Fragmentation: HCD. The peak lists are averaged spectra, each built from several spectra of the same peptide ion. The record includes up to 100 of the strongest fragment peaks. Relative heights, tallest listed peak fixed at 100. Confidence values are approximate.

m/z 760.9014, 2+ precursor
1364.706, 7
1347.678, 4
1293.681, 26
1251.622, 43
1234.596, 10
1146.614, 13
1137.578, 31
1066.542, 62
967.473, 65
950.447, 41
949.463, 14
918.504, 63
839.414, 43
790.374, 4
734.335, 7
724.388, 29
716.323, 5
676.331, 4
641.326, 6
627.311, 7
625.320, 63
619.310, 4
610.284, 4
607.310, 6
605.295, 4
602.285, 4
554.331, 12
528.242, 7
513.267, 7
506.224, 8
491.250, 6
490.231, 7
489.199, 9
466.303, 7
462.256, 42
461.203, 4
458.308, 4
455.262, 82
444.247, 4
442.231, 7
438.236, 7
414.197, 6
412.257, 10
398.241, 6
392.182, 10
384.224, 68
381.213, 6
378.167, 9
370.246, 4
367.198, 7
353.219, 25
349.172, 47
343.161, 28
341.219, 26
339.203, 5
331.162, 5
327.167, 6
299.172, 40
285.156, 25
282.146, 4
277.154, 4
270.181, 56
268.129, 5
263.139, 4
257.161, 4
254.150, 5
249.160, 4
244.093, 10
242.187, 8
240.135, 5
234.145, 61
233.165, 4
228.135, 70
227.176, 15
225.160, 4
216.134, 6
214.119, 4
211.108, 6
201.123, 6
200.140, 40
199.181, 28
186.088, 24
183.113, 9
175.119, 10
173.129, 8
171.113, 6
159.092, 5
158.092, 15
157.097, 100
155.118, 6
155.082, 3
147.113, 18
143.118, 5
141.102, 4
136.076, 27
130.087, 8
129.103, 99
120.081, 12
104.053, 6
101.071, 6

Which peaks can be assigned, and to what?
147.11 [y1], 234.15 [y2], 349.17 [y3], 462.26 [y4], 625.32 [y5], 724.39 [y6], 839.41 [y7], 967.47 [y8], 1066.54 [y9], 1137.58 [y10], 1251.62 [y11], 1364.71 [y12], 157.10 [b1], 270.18 [b2], 384.22 [b3], 455.26 [b4], 554.33 [b5], 130.09 [y1-17], 216.13 [y2-18], 331.16 [y3-18], 444.25 [y4-18], 607.31 [y5-18], 949.46 [y8-18], 950.45 [y8-17], 1234.60 [y11-17], 1347.68 [y12-17], 367.20 [b3-17], 438.24 [b4-17], 129.10 [a1], 242.19 [a2], 143.12 [int(AV-28)], 158.09 [int(NA-28)], 171.11 [int(AV)], 186.09 [int(NA)], 200.14 [int(IN-28)], 228.14 [int(IN)], 244.09 [int(QD)], 249.16 [int(YL-28)], 263.14 [int(VY)], 277.15 [int(YL)], 285.16 [int(NAV)], 299.17 [int(INA)], 343.16 [int(VQD)], 378.17 [int(DVY)], 392.18 [int(YLD)], 398.24 [int(INAV)], 414.20 [int(AVQD)], 442.23 [int(VQDV)], 491.25 [int(DVYL)], 506.22 [int(QDVY)], 101.07 [Q immonium], 136.08 [Y immonium], 159.09 [int(NA-28) iso1]

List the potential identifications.
* [Carbamyl]-LINAVQDVYLDSK, 0.99

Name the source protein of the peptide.
Fructose-bisphosphate aldolase class 1 (fbaB, P0A991), residues 334 to 346.

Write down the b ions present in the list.
b1, b2, b3, b4 and b5.

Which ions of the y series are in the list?
y1, y2, y3, y4, y5, y6, y7, y8, y9, y10, y11 and y12.

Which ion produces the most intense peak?
m/z 157.097, ion b1, the first residue (L), charge 1+.